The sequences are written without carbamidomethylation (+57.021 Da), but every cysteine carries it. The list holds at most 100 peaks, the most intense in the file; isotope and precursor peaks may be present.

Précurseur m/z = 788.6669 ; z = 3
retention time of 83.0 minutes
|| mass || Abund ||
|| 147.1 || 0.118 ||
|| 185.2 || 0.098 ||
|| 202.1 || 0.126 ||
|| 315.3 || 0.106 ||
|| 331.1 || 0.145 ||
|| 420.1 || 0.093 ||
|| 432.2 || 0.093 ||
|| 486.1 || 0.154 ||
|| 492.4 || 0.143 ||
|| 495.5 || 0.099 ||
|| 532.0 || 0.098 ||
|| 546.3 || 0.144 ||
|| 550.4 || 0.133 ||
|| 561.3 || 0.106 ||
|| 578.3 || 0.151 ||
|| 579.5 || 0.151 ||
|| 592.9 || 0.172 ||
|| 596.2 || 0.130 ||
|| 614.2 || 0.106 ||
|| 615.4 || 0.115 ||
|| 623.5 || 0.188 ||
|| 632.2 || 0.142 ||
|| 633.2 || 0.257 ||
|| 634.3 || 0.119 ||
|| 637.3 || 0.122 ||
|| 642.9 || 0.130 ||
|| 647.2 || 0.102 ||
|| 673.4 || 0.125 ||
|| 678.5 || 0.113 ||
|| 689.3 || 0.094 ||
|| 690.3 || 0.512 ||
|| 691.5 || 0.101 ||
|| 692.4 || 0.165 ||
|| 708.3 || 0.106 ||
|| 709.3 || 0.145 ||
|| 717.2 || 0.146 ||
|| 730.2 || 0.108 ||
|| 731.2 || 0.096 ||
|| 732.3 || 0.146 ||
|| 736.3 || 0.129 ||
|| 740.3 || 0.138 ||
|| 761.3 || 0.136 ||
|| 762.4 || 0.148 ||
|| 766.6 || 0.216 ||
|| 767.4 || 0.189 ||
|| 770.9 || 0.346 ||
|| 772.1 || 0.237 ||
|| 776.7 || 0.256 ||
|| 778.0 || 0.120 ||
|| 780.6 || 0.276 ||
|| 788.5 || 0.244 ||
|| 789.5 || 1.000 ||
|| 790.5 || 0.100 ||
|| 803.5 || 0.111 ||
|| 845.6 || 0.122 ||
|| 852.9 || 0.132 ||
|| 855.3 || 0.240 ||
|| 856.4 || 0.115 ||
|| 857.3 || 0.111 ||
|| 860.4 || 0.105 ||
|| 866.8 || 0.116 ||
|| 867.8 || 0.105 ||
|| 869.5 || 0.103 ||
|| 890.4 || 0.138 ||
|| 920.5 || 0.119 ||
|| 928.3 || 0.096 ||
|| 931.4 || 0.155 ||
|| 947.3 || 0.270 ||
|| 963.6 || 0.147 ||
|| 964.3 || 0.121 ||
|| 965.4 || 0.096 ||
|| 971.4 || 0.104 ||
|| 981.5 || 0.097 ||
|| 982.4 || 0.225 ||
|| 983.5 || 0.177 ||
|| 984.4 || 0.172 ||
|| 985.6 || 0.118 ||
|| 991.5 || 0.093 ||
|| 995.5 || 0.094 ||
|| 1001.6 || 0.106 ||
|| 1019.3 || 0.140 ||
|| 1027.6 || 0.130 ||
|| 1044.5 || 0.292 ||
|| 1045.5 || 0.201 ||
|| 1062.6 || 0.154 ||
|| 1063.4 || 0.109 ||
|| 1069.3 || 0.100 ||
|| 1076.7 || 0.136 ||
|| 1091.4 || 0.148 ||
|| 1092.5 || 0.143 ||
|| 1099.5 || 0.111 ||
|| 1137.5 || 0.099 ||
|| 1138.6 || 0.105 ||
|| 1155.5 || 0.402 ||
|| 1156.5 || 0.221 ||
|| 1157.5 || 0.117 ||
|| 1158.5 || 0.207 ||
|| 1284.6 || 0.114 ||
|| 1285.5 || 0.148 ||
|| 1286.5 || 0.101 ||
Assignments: 1155.5 y11+; 855.3 y7+; 1156.5 y11+ iso1; 692.4 y13++; 1062.6 b10-H2O+; 578.3 y11++; 762.4 b7-NH3+; 331.1 b3+; 492.4 y9++; 632.2 b6+; 761.3 b7-H2O+; 642.9 y12++; 202.1 b2+; 147.1 y1+; 866.8 y16++; 856.4 y7+ iso1; 615.4 b6-NH3+; 1284.6 y12+; 1063.4 b10-H2O+ iso1; 561.3 y5+; 708.3 y6+; 981.5 b9+; 432.2 y4+
Rank 1: NSESTLFDSVEGDGAM[Oxidation]M[Oxidation]EEGVK
Estimated confidence: 99%
PTMs: oxidation on M16 and oxidation on M17
Chemical formula: C95H150N24O42S2
Protein: Transcription termination factor 1 (TTF1, Q15361)
Observed mass: 2362.979 Da
Order taken from the database: N1-S2, S4-L6, F7-S9, G12-D13, G14-A15, E19-V21

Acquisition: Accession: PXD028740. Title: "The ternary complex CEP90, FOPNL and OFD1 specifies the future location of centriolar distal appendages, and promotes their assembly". The sample comes from Homo sapiens. Digestion was done with trypsin. Mass spectrometer Orbitrap Fusion, fragmentation CID. Fragment tolerance: 0.5 m/z.